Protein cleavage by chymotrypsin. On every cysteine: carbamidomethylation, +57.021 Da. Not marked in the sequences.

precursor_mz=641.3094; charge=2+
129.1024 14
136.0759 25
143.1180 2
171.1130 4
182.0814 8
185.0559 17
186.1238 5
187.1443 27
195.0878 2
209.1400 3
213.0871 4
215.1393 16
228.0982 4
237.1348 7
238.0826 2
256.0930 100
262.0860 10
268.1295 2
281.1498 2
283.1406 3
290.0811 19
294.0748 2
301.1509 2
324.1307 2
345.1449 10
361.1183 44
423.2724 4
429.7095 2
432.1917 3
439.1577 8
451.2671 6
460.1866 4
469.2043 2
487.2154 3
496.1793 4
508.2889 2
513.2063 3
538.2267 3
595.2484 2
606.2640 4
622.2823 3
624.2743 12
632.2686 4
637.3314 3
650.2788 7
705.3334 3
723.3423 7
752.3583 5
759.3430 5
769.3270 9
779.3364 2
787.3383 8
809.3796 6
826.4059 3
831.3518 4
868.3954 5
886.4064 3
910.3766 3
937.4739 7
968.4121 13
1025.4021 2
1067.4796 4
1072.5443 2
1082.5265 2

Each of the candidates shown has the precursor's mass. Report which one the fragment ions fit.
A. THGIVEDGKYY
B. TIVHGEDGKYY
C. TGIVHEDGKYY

Choice B (TIVHGEDGKYY).

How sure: firm
Assigned peaks: a(2) = 187.1443, Y immonium = 136.0759, b(2) = 215.1393, y(8) = 968.4121, y(2) = 345.1449, y(1) = 182.0814, int HGED = 439.1577, b(9) = 937.4739, b(8) = 809.3796, b(4) = 451.2671, b(7) = 752.3583, y(7) = 831.3518, y(9) = 1067.4796, a(4) = 423.2724, b(6) = 637.3314, b(5) = 508.2889, int DGK = 301.1509, b(10)-H2O = 1082.5265, int HGE = 324.1307